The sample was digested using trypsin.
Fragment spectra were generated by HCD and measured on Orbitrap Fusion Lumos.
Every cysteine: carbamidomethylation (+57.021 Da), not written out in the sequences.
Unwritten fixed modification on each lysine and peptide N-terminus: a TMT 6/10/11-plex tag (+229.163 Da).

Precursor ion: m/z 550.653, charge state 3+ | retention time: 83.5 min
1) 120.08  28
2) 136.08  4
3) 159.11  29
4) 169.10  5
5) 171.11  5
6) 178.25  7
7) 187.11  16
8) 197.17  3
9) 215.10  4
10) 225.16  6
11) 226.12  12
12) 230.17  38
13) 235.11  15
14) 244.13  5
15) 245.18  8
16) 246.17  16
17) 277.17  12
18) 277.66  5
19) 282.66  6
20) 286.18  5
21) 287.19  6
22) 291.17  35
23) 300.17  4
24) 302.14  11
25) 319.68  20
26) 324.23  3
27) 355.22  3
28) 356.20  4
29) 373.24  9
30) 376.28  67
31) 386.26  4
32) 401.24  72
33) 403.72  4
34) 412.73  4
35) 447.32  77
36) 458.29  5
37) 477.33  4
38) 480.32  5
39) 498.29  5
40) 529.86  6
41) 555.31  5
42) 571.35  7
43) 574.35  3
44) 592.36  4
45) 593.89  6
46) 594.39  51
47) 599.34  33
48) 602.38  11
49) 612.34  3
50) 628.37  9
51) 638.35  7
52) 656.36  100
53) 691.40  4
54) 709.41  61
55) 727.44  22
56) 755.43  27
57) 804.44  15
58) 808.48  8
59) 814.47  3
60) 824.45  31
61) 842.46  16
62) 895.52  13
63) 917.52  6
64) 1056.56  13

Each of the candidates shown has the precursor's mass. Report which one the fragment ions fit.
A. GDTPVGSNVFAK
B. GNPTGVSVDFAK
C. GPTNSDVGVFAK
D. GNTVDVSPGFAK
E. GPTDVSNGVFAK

Choice B, GNPTGVSVDFAK.

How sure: confident, 99%
Peaks accounted for: 376.28 y1, 447.32 y2, 594.39 y3, 709.41 y4, 808.48 y5, 895.52 y6, 287.19 b1, 401.24 b2, 498.29 b3, 599.34 b4, 656.36 b5, 755.43 b6, 842.46 b7, 1056.56 b9, 691.40 y4-H2O, 638.35 b5-H2O, 824.45 b7-H2O, 373.24 a2, 571.35 a4, 628.37 a5, 727.44 a6, 814.47 a7, 159.11 internal VS-CO, 169.10 internal VS-H2O, 187.11 internal VS, 215.10 internal VD, 226.12 internal GVS-H2O, 244.13 internal GVS, 286.18 internal VSV, 302.14 internal SVD, 120.08 Imm-F, 230.17 cleaved tag